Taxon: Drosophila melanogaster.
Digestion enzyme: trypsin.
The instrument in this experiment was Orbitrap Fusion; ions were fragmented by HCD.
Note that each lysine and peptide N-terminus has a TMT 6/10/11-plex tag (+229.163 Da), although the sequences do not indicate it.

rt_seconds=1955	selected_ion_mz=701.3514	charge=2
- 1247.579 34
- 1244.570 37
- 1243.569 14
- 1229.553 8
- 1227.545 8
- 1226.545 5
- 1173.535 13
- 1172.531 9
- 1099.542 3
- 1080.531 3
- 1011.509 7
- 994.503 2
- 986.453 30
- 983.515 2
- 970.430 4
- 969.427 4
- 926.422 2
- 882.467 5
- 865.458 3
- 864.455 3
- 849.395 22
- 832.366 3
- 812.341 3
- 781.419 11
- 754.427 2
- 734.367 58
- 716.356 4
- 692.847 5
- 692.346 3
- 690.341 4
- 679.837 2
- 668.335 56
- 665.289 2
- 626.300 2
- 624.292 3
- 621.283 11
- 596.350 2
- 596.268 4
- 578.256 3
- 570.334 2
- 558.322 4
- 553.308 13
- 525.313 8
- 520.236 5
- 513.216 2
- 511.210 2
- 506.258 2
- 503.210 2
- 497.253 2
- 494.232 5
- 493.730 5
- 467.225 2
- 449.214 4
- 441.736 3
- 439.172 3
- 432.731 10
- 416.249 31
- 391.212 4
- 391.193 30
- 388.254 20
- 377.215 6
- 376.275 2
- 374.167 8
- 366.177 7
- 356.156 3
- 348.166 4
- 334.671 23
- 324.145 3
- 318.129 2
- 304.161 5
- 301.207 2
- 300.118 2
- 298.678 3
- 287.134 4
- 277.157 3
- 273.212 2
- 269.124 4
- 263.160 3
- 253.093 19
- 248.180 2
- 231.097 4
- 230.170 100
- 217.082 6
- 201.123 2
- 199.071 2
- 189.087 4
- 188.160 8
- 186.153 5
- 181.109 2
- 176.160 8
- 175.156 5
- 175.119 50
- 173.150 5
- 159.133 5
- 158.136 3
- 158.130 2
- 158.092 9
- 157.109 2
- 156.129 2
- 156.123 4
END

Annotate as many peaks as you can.
175.119 y1 +R, 304.161 y2 +E, 391.193 y3 +S, 520.236 y4 +E, 621.283 y5 +T, 734.367 y6 +I, 849.395 y7 +D, 986.453 y8 +H, 493.730 y8²⁺, 416.249 b1 +W, 553.308 b2 +H, 668.335 b3 +D, 781.419 b4 +I, 391.212 b4²⁺, 882.467 b5 +T, 441.736 b5²⁺, 1011.509 b6 +E, 506.258 b6²⁺, 157.109 y1-H2O, 158.092 y1-NH3, 287.134 y2-NH3, 374.167 y3-NH3, 503.210 y4-NH3, 716.356 y6-H2O, 832.366 y7-NH3, 969.427 y8-NH3, 864.455 b5-H2O, 432.731 b5-H2O²⁺, 497.253 b6-H2O²⁺, 1080.531 b7-H2O, 388.254 a1, 525.313 a2, 983.515 a6, 692.346 p-H2O²⁺, 189.087 int. ES-CO, 199.071 int. ES-H2O, 217.082 int. ES, 231.097 int. TE, 253.093 int. HD, 300.118 int. TES-H2O, 318.129 int. TES, 366.177 int. HDI, 467.225 int. HDIT, 230.170 intact tag, 494.232 y8²⁺ iso1, 692.847 p-H2O²⁺ iso1, 865.458 b5-H2O iso1, 970.430 y8-NH3 iso1

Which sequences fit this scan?
1. WHDITESER (very high)

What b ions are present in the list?
b1, b2, b3, b4, b5 and b6.

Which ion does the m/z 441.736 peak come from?
What appears at m/z 441.736 is b5²⁺, namely the first 5 residues (WHDIT), charge 2+.

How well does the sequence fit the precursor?
Calculation gives m/z 701.3516, hence an error of -0.3 ppm.